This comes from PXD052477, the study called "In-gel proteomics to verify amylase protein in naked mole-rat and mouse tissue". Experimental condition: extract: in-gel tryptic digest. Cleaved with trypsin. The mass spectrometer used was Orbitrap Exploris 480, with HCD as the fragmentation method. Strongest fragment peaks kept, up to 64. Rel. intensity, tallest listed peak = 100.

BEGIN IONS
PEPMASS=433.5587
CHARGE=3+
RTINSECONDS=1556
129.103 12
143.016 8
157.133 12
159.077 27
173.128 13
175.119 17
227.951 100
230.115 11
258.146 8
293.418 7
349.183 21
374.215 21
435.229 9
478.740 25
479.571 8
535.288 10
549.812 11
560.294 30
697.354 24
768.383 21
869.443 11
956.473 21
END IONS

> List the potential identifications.
TGAISTAHWAGAR (0.99)

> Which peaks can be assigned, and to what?
| m/z | ion |
|---|---|
| 560.29 | y5 |
| 159.08 | b2 |
| 478.74 | y9^2 |
| 697.35 | y6 |
| 956.47 | y9 |
| 349.18 | y6^2 |
| 768.38 | y7 |
| 374.22 | y4 |
| 175.12 | y1 |
| 869.44 | y8 |
| 230.12 | b3 |
| 535.29 | y10^2 |
| 435.23 | y8^2 |

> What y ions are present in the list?
y1, y4, y5, y6, y7, y8, y9 and y10.

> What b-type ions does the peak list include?
b2 and b3.

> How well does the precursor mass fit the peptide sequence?
The deviation from the calculated m/z of 433.5582 is +1.2 ppm.

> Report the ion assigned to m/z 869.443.
The ion observed at m/z 869.443 is y8. It represents the last 8 residues (TAHWAGAR), charge 1+.